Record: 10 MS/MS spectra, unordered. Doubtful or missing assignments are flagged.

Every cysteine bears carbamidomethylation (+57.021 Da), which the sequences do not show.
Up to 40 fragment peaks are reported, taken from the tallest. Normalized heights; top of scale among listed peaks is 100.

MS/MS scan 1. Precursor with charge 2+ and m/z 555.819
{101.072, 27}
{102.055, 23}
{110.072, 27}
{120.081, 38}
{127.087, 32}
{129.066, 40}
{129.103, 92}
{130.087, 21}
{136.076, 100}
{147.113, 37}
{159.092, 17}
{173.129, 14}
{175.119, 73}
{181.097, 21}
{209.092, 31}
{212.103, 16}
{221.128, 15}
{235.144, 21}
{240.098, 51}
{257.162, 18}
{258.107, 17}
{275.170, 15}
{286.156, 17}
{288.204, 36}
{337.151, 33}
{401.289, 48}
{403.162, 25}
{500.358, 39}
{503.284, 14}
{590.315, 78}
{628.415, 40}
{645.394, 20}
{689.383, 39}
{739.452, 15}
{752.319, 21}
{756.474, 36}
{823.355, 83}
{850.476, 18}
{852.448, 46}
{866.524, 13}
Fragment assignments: 175.119 y1, 288.204 y2, 401.289 y3, 500.358 y4, 628.415 y5, 756.474 y6, 739.452 y6-NH3, 209.092 b2-H2O, 337.151 b3-H2O, 102.055 a1, 101.072 Imm-Q
Peptide candidates: {"EPQQQVLLR": "98%"}

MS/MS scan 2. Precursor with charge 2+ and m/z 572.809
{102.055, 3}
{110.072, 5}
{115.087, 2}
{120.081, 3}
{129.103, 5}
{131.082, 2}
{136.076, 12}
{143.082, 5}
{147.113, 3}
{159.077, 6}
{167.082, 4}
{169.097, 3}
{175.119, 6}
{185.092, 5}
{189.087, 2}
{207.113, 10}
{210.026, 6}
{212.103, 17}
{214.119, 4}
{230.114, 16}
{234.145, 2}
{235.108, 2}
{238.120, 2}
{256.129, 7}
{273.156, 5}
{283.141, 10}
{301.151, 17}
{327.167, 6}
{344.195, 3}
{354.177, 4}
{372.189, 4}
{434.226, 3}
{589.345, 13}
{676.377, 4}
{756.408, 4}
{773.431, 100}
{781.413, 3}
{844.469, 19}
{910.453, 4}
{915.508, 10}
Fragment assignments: none
Peptide candidates: no reliable match

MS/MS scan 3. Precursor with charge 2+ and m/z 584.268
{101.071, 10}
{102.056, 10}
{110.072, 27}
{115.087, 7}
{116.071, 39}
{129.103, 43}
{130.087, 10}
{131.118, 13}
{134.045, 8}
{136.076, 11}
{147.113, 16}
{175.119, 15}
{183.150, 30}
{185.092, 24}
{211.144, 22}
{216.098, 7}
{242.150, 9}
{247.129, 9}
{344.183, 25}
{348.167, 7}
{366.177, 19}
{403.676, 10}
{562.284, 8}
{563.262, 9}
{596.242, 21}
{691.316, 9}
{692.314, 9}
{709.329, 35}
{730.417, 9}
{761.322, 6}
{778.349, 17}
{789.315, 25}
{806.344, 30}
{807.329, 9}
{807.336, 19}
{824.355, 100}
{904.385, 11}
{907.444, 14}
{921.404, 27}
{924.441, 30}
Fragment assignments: none
Peptide candidates: no reliable match

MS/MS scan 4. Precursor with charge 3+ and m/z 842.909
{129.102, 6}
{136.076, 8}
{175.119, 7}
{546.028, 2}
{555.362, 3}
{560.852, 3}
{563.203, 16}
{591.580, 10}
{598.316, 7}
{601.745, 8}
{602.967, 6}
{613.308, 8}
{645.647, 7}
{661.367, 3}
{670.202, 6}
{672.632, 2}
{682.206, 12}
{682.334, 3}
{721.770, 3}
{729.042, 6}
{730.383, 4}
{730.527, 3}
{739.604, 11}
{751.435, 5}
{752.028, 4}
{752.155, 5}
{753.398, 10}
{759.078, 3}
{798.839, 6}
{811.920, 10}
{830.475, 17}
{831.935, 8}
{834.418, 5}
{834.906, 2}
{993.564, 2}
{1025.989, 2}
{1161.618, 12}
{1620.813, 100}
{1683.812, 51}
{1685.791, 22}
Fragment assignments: none
Peptide candidates: not identified

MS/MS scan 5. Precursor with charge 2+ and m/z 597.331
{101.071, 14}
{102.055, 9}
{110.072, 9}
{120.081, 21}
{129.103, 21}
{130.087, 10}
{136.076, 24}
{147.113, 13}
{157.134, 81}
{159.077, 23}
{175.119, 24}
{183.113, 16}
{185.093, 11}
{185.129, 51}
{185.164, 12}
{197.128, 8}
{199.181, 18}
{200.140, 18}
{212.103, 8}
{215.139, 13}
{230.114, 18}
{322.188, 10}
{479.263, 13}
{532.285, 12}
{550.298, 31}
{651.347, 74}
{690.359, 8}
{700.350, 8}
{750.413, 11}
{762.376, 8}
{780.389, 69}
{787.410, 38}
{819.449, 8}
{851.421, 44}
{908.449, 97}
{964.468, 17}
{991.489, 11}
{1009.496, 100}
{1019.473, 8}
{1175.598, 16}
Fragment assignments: none
Peptide candidates: none found

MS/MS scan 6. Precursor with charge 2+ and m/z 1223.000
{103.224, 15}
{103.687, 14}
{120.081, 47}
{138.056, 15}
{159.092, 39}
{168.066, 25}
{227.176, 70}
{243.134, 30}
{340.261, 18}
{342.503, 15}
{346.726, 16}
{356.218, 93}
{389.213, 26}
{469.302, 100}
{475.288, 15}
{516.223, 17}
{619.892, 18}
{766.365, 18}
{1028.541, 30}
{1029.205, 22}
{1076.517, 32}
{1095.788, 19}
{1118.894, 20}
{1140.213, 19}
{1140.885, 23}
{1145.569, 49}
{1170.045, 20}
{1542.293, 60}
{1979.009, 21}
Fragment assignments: none
Peptide candidates: no peptide assigned

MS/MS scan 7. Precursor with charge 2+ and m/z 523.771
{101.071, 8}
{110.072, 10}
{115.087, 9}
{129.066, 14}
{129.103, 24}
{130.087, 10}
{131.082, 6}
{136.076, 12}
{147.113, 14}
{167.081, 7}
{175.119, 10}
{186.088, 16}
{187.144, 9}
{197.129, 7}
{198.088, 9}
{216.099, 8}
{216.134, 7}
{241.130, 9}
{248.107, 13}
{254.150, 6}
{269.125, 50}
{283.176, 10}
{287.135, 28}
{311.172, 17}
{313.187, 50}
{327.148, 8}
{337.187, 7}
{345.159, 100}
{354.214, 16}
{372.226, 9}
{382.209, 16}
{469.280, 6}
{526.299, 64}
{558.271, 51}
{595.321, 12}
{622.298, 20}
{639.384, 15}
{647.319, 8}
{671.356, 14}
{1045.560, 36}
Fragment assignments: none
Peptide candidates: no peptide assigned

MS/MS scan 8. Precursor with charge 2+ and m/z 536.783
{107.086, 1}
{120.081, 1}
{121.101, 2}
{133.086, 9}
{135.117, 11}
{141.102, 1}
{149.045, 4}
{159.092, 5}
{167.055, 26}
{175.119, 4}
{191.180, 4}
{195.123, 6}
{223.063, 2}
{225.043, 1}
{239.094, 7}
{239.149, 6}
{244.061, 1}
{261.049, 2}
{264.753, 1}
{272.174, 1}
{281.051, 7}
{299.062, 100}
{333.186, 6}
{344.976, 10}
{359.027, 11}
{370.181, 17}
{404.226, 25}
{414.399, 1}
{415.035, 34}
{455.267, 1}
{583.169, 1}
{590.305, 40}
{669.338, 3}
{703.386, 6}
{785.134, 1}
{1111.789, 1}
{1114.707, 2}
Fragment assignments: none
Peptide candidates: none found

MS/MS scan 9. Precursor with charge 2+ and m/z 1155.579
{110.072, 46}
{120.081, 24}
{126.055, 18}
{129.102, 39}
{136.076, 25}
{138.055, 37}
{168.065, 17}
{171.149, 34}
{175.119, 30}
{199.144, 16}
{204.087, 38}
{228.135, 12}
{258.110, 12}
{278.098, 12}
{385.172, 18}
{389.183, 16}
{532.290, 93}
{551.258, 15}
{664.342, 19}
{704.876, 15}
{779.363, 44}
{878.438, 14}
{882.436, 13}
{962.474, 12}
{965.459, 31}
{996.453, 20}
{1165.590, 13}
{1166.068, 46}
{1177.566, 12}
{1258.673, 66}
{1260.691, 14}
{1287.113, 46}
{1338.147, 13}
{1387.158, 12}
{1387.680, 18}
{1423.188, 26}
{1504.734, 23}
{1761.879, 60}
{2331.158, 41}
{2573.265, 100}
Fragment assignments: none
Peptide candidates: no peptide assigned

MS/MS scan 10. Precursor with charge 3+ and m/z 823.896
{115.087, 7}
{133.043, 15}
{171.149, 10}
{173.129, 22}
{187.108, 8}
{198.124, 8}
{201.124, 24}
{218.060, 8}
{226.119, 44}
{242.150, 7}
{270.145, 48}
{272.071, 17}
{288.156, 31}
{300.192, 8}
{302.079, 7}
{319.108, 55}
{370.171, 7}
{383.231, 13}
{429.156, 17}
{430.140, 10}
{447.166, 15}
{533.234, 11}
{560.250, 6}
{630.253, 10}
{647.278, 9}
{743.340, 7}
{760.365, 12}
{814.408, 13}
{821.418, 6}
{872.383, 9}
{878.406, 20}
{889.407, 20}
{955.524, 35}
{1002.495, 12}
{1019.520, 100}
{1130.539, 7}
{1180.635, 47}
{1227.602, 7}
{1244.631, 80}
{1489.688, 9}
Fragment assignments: none
Peptide candidates: no confident match

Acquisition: Sampled organism(s): Trypanosoma brucei. Peptides were generated by digestion with trypsin. The spectra were recorded on Q Exactive. Processing: isotope clusters collapsed and converted to charge 1; other peaks left as measured.